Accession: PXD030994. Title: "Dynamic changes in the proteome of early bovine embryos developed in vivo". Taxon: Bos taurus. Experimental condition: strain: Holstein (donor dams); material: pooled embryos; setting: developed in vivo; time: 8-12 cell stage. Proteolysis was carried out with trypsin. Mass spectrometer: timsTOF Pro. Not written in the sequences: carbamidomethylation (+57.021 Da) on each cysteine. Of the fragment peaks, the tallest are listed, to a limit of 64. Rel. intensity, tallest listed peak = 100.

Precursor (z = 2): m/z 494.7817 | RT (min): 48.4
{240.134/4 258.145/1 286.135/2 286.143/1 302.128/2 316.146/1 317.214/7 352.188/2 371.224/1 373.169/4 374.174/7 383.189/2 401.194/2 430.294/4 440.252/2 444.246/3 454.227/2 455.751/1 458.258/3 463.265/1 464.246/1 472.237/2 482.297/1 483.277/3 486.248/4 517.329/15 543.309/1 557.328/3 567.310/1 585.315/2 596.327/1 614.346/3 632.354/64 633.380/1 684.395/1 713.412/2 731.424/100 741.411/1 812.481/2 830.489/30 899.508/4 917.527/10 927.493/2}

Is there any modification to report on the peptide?
Modifications to report: none.

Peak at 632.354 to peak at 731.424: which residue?
With a residue mass of 99.068, valine (V) matches the gap of 99.070.

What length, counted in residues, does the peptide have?
Its length is 10 residues.

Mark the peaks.
317.21 y3, 430.29 y4, 517.33 y5, 632.35 y6, 731.42 y7, 830.49 y8, 917.53 y9, 258.15 b3, 472.24 b5, 614.35 y6-H2O, 713.41 y7-H2O, 812.48 y8-H2O, 899.51 y9-H2O, 240.13 b3-H2O, 454.23 b5-H2O, 316.15 int(DSL), 371.22 int(SLGL), 373.17 int(DSLG)

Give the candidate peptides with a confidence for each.
ASVVDSLGLK (near certain)

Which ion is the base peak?
m/z 731.424 is y7: the last 7 residues (VDSLGLK), charge 1+.

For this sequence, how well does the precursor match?
m/z calculated: 494.7873. Resulting error: -11.3 ppm.